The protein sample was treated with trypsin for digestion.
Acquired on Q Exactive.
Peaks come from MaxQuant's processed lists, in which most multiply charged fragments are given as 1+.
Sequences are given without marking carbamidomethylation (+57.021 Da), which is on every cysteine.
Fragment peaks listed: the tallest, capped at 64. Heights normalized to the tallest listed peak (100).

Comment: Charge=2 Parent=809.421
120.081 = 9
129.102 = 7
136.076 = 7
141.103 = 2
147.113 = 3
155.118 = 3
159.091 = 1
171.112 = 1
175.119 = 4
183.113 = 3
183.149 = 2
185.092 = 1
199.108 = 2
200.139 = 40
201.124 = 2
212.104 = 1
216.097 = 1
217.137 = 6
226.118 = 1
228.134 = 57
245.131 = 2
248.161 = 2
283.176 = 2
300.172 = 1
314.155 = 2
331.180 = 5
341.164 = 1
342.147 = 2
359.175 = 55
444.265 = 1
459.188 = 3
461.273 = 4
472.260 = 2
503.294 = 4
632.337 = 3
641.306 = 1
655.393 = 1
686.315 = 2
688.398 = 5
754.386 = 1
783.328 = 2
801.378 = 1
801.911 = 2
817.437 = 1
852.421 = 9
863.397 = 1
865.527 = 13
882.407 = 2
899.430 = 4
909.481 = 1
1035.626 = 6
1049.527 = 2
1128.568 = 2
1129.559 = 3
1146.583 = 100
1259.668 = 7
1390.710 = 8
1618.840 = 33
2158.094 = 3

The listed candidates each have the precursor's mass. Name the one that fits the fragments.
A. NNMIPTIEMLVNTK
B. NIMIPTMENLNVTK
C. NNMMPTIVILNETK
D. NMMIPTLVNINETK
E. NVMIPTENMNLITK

Best fit: B

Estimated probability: 0.99
Peak annotations:
147.113: y1 +K
248.161: y2 +T
461.273: y4 +NV
688.398: y6 +NL
817.437: y7 +E
1049.527: y9 +TM
1146.583: y10 +P
1259.668: y11 +I
1390.710: y12 +M
228.134: b2 +NI
359.175: b3 +M
472.260: b4 +I
129.102: y1-H2O
1128.568: y10-H2O
1129.559: y10-NH3
341.164: b3-H2O
342.147: b3-NH3
200.139: a2
331.180: a3
444.265: a4
171.112: PT-CO internal
183.113: VT-H2O internal
199.108: PT internal
201.124: VT internal
217.137: IM-CO internal
245.131: IM internal
459.188: PTME internal
686.315: PTMENL internal